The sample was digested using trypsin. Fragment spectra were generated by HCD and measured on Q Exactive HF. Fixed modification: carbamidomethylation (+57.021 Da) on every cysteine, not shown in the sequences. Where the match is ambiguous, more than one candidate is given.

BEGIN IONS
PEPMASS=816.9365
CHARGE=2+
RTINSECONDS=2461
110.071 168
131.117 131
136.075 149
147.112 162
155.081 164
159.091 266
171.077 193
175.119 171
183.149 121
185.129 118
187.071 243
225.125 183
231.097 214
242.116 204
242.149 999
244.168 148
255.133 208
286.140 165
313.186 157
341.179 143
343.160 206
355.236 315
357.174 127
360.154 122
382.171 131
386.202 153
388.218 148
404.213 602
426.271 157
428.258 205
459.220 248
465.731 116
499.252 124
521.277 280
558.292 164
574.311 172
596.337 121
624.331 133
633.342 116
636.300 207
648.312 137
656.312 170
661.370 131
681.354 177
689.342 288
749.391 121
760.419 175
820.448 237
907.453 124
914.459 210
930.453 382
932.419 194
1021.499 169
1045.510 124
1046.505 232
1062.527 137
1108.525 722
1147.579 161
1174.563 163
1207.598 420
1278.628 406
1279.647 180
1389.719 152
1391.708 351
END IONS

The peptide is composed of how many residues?
Peptide length = 15 residues.

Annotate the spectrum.
y1 at 147.11 | y4 at 521.28 | y5 at 636.30 | y6 at 749.39 | y8 at 907.45 | y9 at 1021.50 | y10 at 1108.53 | y11 at 1207.60 | y12 at 1278.63 | y13 at 1391.71 | b2 at 242.15 | b3 at 355.24 | b4 at 426.27 | b2-NH3 at 225.13 | internal QLA at 313.19 | internal NSAL at 386.20

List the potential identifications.
LQLAVSNSALDTCIK, 99%

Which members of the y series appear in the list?
y1, y4, y5, y6, y8, y9, y10, y11, y12 and y13.